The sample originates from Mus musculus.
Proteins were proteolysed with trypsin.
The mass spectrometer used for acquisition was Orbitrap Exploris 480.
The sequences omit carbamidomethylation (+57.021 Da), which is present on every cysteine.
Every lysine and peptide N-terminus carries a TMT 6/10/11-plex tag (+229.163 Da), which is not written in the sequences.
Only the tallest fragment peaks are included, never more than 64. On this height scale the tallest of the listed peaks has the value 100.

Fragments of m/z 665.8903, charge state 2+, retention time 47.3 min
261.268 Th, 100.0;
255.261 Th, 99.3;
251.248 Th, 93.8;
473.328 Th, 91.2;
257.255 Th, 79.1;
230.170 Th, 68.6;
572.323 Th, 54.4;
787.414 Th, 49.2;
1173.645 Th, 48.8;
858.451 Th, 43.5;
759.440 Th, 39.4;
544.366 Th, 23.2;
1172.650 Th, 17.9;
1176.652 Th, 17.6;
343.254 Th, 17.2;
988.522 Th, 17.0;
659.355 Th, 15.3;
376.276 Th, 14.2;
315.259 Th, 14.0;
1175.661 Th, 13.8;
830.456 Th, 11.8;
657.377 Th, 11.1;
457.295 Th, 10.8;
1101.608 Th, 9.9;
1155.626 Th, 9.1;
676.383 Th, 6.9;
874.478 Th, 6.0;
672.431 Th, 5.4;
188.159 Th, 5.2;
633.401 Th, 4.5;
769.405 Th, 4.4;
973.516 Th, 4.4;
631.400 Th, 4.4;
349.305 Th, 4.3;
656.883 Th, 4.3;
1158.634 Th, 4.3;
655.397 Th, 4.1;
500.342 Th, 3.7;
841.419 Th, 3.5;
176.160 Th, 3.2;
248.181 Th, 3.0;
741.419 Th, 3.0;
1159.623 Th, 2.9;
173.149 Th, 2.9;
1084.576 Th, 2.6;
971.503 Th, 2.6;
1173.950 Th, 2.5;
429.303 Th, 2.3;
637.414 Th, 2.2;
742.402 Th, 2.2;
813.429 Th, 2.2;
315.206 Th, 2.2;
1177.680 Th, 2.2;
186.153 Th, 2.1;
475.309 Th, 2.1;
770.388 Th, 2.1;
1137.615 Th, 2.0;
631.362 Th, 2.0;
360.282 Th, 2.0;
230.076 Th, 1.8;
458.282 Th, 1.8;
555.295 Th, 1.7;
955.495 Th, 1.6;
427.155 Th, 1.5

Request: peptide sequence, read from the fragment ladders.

Neutral precursor mass: 1329.766 Da, from m/z 665.8903 at charge 2+.

y fragments, read from the C-terminus, starting with one water and one proton (19.018):
y1 376.276: +357.258 = K(+229.16)
y2 473.328: +97.052 = P
y3 544.366: +71.038 = A
y ion 874.478: +330.112 = a gap, not read here
y ion 988.522: +114.044 = N
Mass difference, last y ion to MH+: 342.25 = L/I with the terminal +229.16

b series, read from the N-terminus, beginning at a proton (1.007):
b1 343.254: +342.247 = L/I with the terminal +229.16
b2 457.295: +114.041 = N
b3 572.323: +115.028 = D
b4 659.355: +87.032 = S
b5 787.414: +128.059 = Q
b6 858.451: +71.037 = A
b7 955.495: +97.044 = P
Spacing between the final b ion and MH+ minus water: 357.27 = K(+229.16)

We match the spectrum to LNDSQAPK, calculated mass 1329.766 Da. Note that the steps do not separate L from I.

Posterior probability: 0.99
Annotated peaks:
m/z 376.28: y1
m/z 473.33: y2
m/z 544.37: y3
m/z 874.48: y6
m/z 988.52: y7
m/z 343.25: b1
m/z 457.30: b2
m/z 572.32: b3
m/z 659.36: b4
m/z 787.41: b5
m/z 858.45: b6
m/z 955.50: b7
m/z 655.40: y4-NH3
m/z 971.50: y7-NH3
m/z 555.30: b3-NH3
m/z 769.41: b5-H2O
m/z 770.39: b5-NH3
m/z 841.42: b6-NH3
m/z 315.26: a1
m/z 429.30: a2
m/z 631.36: a4
m/z 830.46: a6
m/z 656.88: precursor-H2O++
m/z 657.38: precursor-NH3++
m/z 230.17: whole tag